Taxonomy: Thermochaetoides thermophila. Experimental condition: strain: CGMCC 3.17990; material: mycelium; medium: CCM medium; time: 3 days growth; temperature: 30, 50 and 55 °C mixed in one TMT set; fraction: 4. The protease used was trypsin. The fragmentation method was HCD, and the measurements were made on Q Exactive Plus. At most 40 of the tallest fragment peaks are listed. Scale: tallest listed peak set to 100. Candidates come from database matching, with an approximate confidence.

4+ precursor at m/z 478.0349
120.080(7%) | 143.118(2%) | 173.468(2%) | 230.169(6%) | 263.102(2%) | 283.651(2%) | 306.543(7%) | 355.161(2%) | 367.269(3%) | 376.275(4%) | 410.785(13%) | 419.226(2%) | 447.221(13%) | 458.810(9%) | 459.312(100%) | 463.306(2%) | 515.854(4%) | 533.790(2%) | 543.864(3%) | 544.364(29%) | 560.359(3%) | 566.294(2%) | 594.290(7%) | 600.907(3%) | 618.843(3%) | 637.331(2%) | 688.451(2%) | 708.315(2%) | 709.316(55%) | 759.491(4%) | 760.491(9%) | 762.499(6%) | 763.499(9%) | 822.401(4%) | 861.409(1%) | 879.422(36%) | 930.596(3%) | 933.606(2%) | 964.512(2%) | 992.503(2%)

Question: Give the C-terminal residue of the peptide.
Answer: K, that is, lysine.

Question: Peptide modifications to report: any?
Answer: Yes. Modification list: a TMT 6/10/11-plex tag on the N-terminus, carbamidomethylation on C2, a TMT 6/10/11-plex tag on K10 and a TMT 6/10/11-plex tag on K11.

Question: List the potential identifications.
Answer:
1. (tmt)-GC(cam)FDIGLPSK(tmt)K(tmt) [0.99]

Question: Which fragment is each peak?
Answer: 376.275 [y1], 367.269 [y2^2], 410.785 [y3^2], 459.312 [y4^2], 306.543 [y4^3], 515.854 [y5^2], 544.364 [y6^2], 600.907 [y7^2], 447.221 [b2], 594.290 [b3], 709.316 [b4], 822.401 [b5], 879.422 [b6], 992.503 [b7], 861.409 [b6-H2O], 419.226 [a2], 566.294 [a3], 964.512 [a7], 263.102 [internal-FD], 120.080 [F immonium], 230.169 [tag ion]

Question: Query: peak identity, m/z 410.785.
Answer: The peak at m/z 410.785 belongs to y3^2, i.e. the last 3 residues (SKK), charge 2+.